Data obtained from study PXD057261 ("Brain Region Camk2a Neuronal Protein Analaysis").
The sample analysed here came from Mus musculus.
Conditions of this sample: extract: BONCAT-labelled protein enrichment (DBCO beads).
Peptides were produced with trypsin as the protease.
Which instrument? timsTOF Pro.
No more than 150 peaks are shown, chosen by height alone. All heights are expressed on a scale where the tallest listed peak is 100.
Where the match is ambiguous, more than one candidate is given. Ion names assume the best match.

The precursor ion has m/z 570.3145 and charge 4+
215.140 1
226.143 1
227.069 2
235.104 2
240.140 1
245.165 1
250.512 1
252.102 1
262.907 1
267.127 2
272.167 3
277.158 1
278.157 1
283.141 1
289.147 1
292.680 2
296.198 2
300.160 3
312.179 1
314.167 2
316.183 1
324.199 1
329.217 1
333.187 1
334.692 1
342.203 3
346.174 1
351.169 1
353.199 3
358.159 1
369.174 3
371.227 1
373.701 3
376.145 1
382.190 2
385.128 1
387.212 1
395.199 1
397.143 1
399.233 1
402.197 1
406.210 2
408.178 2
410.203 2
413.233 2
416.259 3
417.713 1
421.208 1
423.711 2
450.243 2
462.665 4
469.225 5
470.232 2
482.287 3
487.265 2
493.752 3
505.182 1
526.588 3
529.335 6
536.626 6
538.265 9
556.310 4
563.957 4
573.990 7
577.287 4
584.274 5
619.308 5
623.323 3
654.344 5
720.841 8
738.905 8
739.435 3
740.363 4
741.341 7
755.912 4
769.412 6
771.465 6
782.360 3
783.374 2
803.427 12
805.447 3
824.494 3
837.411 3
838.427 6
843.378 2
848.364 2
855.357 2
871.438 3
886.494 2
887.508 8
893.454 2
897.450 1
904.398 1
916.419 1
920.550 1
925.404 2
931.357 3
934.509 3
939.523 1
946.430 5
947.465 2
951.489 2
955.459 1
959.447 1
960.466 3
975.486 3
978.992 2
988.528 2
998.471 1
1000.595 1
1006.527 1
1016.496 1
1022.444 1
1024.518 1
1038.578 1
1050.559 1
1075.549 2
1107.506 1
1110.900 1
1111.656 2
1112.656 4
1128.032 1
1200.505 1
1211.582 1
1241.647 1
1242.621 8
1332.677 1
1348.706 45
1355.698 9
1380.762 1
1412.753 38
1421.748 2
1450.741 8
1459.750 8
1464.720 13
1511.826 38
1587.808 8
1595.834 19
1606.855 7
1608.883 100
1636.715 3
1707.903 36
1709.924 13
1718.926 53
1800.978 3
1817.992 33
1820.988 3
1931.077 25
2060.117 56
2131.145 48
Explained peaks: 312.179 y2 +HR; 482.287 y4 +AV; 1348.706 y11; 450.243 y11 3+; 738.905 y12 2+ +K; 803.427 y13 2+ +E; 1718.926 y14 +L; 1817.992 y15 +V; 1931.077 y16 +L; 2060.117 y17 +E; 2131.145 y18 +A; 934.509 b16 2+; 1006.527 y8-NH3; 1800.978 y15-NH3; 342.203 int. ELV; 371.227 int. LEK
ID: FAELVLEKPLDREQQAVHR
Estimated confidence: 99%
Modified residues: none; Elemental formula: C101H164N30O30; Calculated mass: 2277.2230 Da; Precursor error: +2.6 ppm; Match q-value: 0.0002; Organism: Mus musculus; Order not fixed by the main ion series: P9-Q15, H18-R19